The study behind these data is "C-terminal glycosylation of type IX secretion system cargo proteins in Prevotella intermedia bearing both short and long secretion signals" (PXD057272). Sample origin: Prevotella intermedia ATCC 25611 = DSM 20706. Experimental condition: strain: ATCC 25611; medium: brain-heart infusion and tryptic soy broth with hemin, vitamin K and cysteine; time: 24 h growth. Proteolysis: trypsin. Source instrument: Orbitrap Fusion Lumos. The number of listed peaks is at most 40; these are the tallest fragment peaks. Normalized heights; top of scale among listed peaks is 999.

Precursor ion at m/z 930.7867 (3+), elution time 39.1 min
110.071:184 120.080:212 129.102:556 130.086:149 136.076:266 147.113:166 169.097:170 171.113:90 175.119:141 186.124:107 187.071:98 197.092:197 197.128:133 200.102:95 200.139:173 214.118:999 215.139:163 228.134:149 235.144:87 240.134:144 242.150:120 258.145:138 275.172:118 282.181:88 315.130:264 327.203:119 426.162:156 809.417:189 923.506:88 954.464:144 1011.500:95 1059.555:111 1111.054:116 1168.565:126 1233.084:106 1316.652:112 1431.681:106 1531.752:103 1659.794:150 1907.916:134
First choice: VNIEDAQITFEVDEQHIENYKQK (confidence 90%)
PTMs: none; Monoisotopic mass: 2789.3508 Da; Precursor mass error: -4.5 ppm; Matched intensity: 78%; Cleavages seen: 10 of 22; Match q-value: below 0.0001; Protein: Large ribosomal subunit protein uL6 (rplF, A0A2A6EDS4); Residues: 43-65; Precursor neutral mass: 2789.338 Da; Order not fixed by the main ion series: V1-N2, E4-I8, T9-F10, E11-V12, E14-Q15, H16-I17, E18-K21
Fragment ions:
110.071 184 imm(H)
120.080 212 imm(F)
129.102 556 y1-H2O
130.086 149 y1-NH3
136.076 266 imm(Y)
147.113 166 y1
169.097 170 unknown
171.113 90 unknown
175.119 141 unknown
186.124 107 a2
187.071 98 DA internal
197.092 197 b2-NH3
197.128 133 IT-H2O internal
200.102 95 AQ internal
200.139 173 NI-CO internal
214.118 999 b2
215.139 163 IT internal
228.134 149 NI internal
235.144 87 unknown
240.134 144 unknown
242.150 120 QI internal
258.145 138 y2-NH3
275.172 118 y2
282.181 88 unknown
315.130 264 DAQ internal
327.203 119 b3
426.162 156 unknown
809.417 189 y6
923.506 88 unknown
954.464 144 y15(2+)
1011.500 95 unknown
1059.555 111 y8
1111.054 116 unknown
1168.565 126 unknown
1233.084 106 unknown
1316.652 112 y10
1431.681 106 y11
1531.752 103 unknown
1659.794 150 y13
1907.916 134 y15